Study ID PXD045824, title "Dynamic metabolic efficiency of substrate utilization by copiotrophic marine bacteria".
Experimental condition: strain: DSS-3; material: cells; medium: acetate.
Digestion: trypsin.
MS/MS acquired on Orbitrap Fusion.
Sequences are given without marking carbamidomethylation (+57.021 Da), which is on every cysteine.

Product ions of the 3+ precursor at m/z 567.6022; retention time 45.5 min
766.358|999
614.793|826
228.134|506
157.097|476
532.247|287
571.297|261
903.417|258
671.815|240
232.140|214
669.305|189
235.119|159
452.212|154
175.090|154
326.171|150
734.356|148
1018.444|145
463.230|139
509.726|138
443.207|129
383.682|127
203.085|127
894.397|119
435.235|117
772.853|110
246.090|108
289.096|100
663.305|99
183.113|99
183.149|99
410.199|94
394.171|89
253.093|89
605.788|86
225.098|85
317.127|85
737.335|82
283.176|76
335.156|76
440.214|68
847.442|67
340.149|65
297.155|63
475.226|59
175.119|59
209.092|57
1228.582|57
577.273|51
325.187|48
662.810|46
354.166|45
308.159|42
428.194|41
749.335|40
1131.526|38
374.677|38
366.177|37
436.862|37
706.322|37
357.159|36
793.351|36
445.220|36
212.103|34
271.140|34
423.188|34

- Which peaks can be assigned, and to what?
  y1 +R 175.12 | y2 +G 232.14 | y5 +GGE 475.23 | y6 +G 532.25 | y7 +H 669.31 | y7^2+ 335.16 | y8 +P 766.36 | y8^2+ 383.68 | y9 +H 903.42 | y9^2+ 452.21 | y10 +D 1018.44 | y10^2+ 509.73 | y11 +I 1131.53 | y12 +P 1228.58 | y12^2+ 614.79 | y13^2+ +N 671.82 | y14^2+ +M 737.34 | y15^2+ +A 772.85 | b2 +GV 157.10 | b3 +A 228.13 | y8-NH3 749.34 | y8-H2O^2+ 374.68 | y9-H2O^2+ 443.21 | y12-H2O^2+ 605.79 | y13-H2O^2+ 662.81 | y13-NH3^2+ 663.31 | int(AM-CO) 175.09 | int(AM) 203.09 | int(NP) 212.10 | int(DH-CO) 225.10 | int(HP) 235.12 | int(MN) 246.09 | int(DH) 253.09 | int(AMN) 317.13 | int(NPI) 325.19 | int(PID) 326.17 | int(IDH) 366.18 | int(NPID) 440.21 | int(PIDH) 463.23

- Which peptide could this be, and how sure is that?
  GVAMNPIDHPHGGGEGR - very high
Another precursor seems to contribute: AGCLYPNNAR (2+, m/z 568.27): b3 289.10 | y5 571.30 | y6 734.36 | y7 847.44